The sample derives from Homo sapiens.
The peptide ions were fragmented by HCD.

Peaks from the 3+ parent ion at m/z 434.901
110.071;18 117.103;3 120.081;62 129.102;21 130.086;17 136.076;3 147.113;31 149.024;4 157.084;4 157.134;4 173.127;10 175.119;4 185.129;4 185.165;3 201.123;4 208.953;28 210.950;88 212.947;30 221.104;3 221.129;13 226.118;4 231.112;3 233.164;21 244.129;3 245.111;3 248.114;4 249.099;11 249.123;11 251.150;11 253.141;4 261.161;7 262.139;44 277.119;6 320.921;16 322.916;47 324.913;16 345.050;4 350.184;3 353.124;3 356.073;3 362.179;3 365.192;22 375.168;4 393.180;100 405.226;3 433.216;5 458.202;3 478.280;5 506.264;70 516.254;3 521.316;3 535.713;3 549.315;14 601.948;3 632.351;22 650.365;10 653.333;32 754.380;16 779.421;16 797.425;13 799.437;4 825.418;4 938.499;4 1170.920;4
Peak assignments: Imm-H (110.071), Imm-F (120.081), y(1)-H2O (129.102), y(1)-NH3 (130.086), y(1) (147.113), int(LA-CO) (157.134), int(LA) (185.129), int(TF-CO) (221.129), int(TF-H2O) (231.112), int(FI-CO) (233.164), y(2)-H2O (244.129), y(2)-NH3 (245.111), int(TF) (249.123), int(HL) (251.150), int(FI) (261.161), y(2) (262.139), b(3) (365.192), y(3)-H2O (375.168), y(3) (393.180), b(4) (478.280), y(4) (506.264), a(5) (521.316), b(5) (549.315), b(6)-H2O (632.351), b(6) (650.365), y(5) (653.333), y(6) (754.380), b(7)-H2O (779.421), b(7) (797.425), y(7) (825.418), y(8) (938.499)
Best match: VQHLATFIMDK
Est. probability: 99%
Mods: none | Molecular formula: C59H95N15O16S | Matched intensity: 65% | From protein: Epidermal growth factor receptor kinase substrate 8-like protein 2 (EPS8L2, Q9H6S3) | Position in protein: 54-64 | Organism: Homo sapiens | Measured neutral mass: 1301.681 Da